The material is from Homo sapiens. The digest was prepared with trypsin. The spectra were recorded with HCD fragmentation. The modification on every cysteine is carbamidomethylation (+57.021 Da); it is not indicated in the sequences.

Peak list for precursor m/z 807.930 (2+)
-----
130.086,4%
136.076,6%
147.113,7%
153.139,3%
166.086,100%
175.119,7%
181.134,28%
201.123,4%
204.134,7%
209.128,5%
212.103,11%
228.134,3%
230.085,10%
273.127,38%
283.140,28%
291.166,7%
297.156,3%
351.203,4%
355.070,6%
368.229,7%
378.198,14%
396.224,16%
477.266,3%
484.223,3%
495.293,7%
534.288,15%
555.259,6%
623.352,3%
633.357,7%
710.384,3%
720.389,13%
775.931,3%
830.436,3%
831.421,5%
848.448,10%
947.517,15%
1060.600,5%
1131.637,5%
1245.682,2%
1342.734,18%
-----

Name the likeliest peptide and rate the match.
(ac)-VMPNAIVQSVGVSSGK
Probability: 99%

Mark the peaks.
y(1)-NH3 = 130.086, y(1) = 147.113, y(2) = 204.134, int(PN) = 212.103, int(VQ) = 228.134, b(2) = 273.127, int(PNA) = 283.140, y(3) = 291.166, y(4) = 378.198, int(PNAI) = 396.224, y(5) = 477.266, b(4) = 484.223, int(PNAIV) = 495.293, y(6) = 534.288, b(5) = 555.259, int(PNAIVQ) = 623.352, y(7) = 633.357, y(8) = 720.389, y(9)-H2O = 830.436, y(9)-NH3 = 831.421, y(9) = 848.448, y(10) = 947.517, y(11) = 1060.600, y(12) = 1131.637, y(13) = 1245.682, y(14) = 1342.734

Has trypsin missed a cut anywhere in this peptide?
Missed sites: 0.